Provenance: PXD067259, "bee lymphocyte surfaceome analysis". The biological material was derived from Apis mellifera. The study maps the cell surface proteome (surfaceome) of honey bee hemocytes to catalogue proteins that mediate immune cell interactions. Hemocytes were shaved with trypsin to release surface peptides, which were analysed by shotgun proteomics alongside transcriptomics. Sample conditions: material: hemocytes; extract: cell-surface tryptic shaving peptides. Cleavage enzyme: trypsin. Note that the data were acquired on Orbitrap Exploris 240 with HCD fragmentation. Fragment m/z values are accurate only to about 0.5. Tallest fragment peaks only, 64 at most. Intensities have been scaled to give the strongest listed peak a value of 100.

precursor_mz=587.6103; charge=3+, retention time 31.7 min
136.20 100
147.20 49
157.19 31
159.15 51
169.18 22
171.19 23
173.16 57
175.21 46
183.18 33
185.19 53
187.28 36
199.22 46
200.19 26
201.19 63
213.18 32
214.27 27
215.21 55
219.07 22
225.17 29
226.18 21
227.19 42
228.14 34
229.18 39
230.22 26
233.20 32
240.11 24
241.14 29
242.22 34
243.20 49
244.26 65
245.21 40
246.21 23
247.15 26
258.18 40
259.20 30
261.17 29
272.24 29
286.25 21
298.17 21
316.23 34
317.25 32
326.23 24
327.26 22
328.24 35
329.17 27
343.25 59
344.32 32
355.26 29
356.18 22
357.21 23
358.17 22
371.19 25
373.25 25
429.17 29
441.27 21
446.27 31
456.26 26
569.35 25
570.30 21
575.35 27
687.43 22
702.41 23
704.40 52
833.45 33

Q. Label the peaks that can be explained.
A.
175.21	y1 +R
246.21	y2 +A
317.25	y3 +A
446.27	y4 +E
575.35	y5 +E
704.40	y6 +E
833.45	y7 +E
201.19	b2 +IS
316.23	b3 +D
687.43	b6 +LEE
157.19	y1-H2O
183.18	b2-H2O
298.17	b3-H2O
173.16	a2

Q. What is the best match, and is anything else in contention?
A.
* ISDLEEQLEEEEAAR (confident)

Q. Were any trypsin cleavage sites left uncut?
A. It has none.